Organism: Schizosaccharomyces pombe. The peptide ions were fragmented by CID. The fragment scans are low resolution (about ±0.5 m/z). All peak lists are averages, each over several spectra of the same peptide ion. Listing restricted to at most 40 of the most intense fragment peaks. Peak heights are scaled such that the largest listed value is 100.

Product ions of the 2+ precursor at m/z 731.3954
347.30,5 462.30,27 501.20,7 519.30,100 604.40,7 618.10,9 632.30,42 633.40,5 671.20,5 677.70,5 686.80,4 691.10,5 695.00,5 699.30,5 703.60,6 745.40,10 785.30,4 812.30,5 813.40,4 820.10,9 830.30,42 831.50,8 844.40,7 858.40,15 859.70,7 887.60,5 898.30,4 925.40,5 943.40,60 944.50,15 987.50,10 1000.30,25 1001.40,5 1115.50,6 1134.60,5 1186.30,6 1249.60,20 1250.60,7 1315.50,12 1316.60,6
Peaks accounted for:
y3+ +AEK	347.30
y4+ +D	462.30
y5+ +G	519.30
y6+ +L	632.30
y7+ +I	745.40
y8+ +L	858.40
y9+ +E	987.50
y10+ +F	1134.60
y11+ +D	1249.60
b5+	604.40
b7+ +LI	830.30
b8+ +L	943.40
b9+ +G	1000.30
b10+ +D	1115.50
b12+ +AE	1315.50
y5-H2O+	501.20
b6-H2O+	699.30
b7-H2O+	812.30
b8-H2O+	925.40
y6+ 13C	633.40
b8+ 13C	944.50
b9+ 13C	1001.40
y11+ 13C	1250.60
b12+ 13C	1316.60
Candidate: IVDFELILGDAEK 99%
Theoretical neutral mass: 1460.7763 Da | Cleavages seen: 10 of 12 | From protein: Aspartyl aminopeptidase 1 (ape4, O36014) | Location: 233-245 | Organism: Schizosaccharomyces pombe | Order not fixed by the main ion series: I1-V2, A11-E12